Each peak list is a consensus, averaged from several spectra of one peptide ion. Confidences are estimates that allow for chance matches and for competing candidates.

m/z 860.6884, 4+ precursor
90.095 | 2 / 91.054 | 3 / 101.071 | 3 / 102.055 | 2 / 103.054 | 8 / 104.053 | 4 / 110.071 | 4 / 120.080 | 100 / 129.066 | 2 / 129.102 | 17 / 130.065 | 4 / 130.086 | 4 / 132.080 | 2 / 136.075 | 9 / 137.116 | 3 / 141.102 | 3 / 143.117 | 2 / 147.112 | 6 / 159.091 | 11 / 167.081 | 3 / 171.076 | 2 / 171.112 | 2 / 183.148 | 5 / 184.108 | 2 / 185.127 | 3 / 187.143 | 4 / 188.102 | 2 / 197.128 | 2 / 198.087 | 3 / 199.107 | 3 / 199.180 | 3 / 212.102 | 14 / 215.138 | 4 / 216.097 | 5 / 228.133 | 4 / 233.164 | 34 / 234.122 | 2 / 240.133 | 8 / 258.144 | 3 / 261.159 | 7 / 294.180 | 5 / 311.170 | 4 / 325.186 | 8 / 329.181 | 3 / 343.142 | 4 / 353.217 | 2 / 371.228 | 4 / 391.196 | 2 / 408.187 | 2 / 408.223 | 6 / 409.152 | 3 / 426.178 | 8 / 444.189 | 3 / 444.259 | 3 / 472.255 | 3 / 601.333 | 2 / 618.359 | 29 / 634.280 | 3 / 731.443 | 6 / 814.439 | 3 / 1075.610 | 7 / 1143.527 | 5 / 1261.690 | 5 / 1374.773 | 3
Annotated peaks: y(1) +K 147.112 | y(2) +F 294.180 | y(3) +N 408.223 | y(5) +PL 618.359 | y(6) +L 731.443 | y(9) +SEK 1075.610 | y(10) +W 1261.690 | y(11) +L 1374.773 | b(2) +FL 261.159 | y(1)-H2O 129.102 | y(1)-NH3 130.086 | y(3)-NH3 391.196 | y(5)-NH3 601.333 | a(2) 233.164 | internal PN-CO 184.108 | internal TI-CO 187.143 | internal TI-H2O 197.128 | internal PN 212.102 | internal TI 215.138 | internal LN 228.133 | internal EK-H2O 240.133 | internal EK 258.144 | internal PLN 325.186 | internal PNM 343.142 | internal EKL-H2O 353.217 | internal EKL 371.228 | internal PNMT 444.189 | internal PLNF 472.255 | immonium E 102.055 | immonium M 104.053 | immonium F 120.080 | immonium Y 136.075 | immonium W 159.091
Match: FLNT(ac)LYTM(ox)GPSPEPNMTILWSEKLPLNFK, 45%; else FLNT(ac)LYTMGPSPEPNM(ox)TILWSEKLPLNFK, 40%
The site of the modification is ambiguous.
Protein: Formate acetyltransferase 1 (pflB, P09373)
Taxon: Escherichia coli

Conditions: The sample was taken from Escherichia coli. For these spectra the fragmentation method was HCD.